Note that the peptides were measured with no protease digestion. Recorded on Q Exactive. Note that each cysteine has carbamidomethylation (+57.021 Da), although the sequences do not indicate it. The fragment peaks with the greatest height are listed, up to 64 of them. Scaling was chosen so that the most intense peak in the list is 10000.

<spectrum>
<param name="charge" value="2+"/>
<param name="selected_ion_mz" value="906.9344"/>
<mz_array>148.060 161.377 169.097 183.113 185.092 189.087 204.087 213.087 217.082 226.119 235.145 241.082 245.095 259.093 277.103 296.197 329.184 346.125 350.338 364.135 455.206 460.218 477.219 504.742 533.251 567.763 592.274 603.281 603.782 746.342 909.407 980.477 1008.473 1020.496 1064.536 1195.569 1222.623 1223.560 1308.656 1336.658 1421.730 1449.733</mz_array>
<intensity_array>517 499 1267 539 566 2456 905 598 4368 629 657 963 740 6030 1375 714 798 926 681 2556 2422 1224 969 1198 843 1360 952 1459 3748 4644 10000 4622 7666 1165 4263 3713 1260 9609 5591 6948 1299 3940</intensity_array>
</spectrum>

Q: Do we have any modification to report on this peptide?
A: Modifications to report: none.

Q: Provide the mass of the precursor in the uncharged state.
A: Neutral mass = 2 × (m/z − 1.00728) = 1811.854 Da.

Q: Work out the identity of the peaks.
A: {"909.407": "b8", "1223.560": "b12", "1008.473": "b9", "1336.658": "b13", "259.093": "y2-H2O", "1308.656": "a13", "746.342": "b7", "980.477": "a9", "217.082": "int. SE", "1449.733": "b14", "1195.569": "a12", "364.135": "y3", "189.087": "int. SE-CO", "455.206": "b8++", "603.281": "b12-H2O++", "277.103": "y2", "567.763": "b11-H2O++", "1421.730": "a14", "460.218": "b4", "504.742": "b9++", "477.219": "y4", "346.125": "y3-H2O", "533.251": "b10++", "329.184": "int. GSAI", "148.060": "y1"}

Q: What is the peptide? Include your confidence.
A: DSRTNTAYVGSAILSEE
Confidence in the match: 99%

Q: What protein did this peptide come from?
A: Pleckstrin homology domain-containing family B member 2 (Plekhb2, Q9QZC7, Mus musculus), residues 106 to 122.

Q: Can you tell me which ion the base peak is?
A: Ion: b8. m/z: 909.407. Corresponds to the first 8 residues (DSRTNTAY), charge 1+.

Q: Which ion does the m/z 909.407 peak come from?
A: The ion b8 accounts for m/z 909.407: the first 8 residues (DSRTNTAY), charge 1+.

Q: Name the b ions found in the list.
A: b4, b7, b8, b9, b10, b12, b13 and b14.